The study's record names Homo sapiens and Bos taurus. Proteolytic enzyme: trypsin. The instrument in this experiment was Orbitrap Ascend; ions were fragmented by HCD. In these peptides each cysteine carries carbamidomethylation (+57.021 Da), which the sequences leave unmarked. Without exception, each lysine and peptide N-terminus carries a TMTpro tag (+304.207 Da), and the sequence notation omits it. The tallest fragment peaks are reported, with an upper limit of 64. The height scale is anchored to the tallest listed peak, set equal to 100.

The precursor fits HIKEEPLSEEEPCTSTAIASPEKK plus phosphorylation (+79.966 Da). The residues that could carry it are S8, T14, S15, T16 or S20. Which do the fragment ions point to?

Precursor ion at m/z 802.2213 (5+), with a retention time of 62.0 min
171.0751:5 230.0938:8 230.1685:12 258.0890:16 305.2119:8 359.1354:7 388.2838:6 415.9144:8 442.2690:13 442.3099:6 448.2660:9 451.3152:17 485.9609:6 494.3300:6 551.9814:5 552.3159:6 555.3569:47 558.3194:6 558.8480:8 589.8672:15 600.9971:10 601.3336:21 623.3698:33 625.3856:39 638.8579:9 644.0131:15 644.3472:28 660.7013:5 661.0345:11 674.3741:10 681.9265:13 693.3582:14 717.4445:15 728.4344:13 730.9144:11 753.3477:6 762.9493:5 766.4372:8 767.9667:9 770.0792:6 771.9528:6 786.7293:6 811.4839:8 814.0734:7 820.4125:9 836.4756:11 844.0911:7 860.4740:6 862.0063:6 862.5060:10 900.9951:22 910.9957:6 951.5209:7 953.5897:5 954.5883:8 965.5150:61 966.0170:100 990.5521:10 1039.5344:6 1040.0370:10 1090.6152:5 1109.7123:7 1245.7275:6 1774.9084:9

Answer: S20 (HIKEEPLSEEEPCTSTAIAS[Phospho]PEKK). What is seen for y5^2 at 638.8579, y6^2 at 674.3741 and y7^2 at 730.9144 fits S20 and does not fit T16. ion(s): y5^2 at 638.8579, y6^2 at 674.3741 and y7^2 at 730.9144 | fits: S20 | does not fit: S15. Localization to S20 is in line with y5^2 at 638.8579, y6^2 at 674.3741 and y7^2 at 730.9144; localization to T14 is not.

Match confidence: confident, 99%
Peak assignments:
- 230.0938: int(PC-CO)
- 258.0890: int(PC)
- 305.2119: whole tag
- 359.1354: int(PCT)
- 415.9144: b5^3
- 442.2690: b1
- 442.3099: y2^2
- 448.2660: b6^3
- 451.3152: y1
- 485.9609: b7^3
- 494.3300: b3^2
- 555.3569: b2
- 558.8480: b4^2
- 589.8672: y5-H3PO4^2
- 600.9971: b10^3
- 601.3336: b10^3 isotope
- 623.3698: b5^2
- 625.3856: y6-H3PO4^2
- 638.8579: y5^2
- 644.0131: b11^3
- 644.3472: b11^3 isotope
- 674.3741: y6^2
- 681.9265: y7-H3PO4^2
- 693.3582: y13^3
- 717.4445: y8-H3PO4^2
- 728.4344: b7^2
- 730.9144: y7^2
- 762.9493: b8-H2O^2
- 766.4372: y8^2
- 767.9667: y9-H3PO4^2
- 771.9528: b8^2
- 811.4839: y10-H3PO4^2
- 836.4756: b9^2
- 860.4740: y10^2
- 862.0063: y11-H3PO4^2
- 862.5060: y11-H3PO4^2 isotope
- 900.9951: b10^2
- 910.9957: y11^2
- 965.5150: b11^2
- 966.0170: b11^2 isotope
- 990.5521: y13-H3PO4^2
- 1039.5344: y13^2
- 1040.0370: y13^2 isotope
- 1109.7123: y4
- 1245.7275: b5
- 1774.9084: y23-NH3^2